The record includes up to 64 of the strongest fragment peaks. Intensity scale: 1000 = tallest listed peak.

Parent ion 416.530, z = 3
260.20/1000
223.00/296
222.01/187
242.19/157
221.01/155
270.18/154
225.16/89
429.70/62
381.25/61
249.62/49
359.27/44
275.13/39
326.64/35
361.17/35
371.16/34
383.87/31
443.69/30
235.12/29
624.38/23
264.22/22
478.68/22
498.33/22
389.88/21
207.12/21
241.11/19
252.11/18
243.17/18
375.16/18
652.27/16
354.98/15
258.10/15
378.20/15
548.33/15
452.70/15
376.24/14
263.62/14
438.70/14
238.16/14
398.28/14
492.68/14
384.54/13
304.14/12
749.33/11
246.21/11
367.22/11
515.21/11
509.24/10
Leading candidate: HHNHGS(ph)PHLK(+4), fairly high, 85% / anything else, very low, 15%
Modifications: phosphorylation on S6 and a SILAC label on K10
Elemental formula: C50H71[2H]4N20O16P
Calculated monoisotopic mass: 1246.5659 Da
Matched intensity: 12%
Backbone bonds with an ion: 4 of 9
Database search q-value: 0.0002
Protein match: Cyclin-L1 (CCNL1, Q9UK58)
Residues: 440-449
Organism: Homo sapiens
Neutral mass: 1246.568 Da
Stretches of unproven order: N3-H4, G5-S6, P7-H8, L9-K10
Assigned peaks: 246.21 y2-18; 263.62 b4^2; 264.22 y2; 275.13 b2; 326.64 b6-98^2; 361.17 a3; 371.16 b3-18; 375.16 b7-98^2; 383.87 prec-98^3; 443.69 b8-98^2; 492.68 b8^2; 498.33 y4; 624.38 y6-98; 652.27 b6-98; 749.33 b7-98

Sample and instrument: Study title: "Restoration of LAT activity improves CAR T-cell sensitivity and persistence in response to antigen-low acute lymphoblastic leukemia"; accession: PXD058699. Material from Homo sapiens was analysed. Sample conditions: strain: Jurkat (CD22BBz CAR clone) co-incubated with NALM6; material: cells; time: 15 min co-incubation; extract: phosphopeptides (TiO2 and Fe-NTA enrichment); fraction: high pH fraction 11. Protease for the digest: trypsin. Fragment spectra were generated by HCD and measured on Q Exactive HF-X.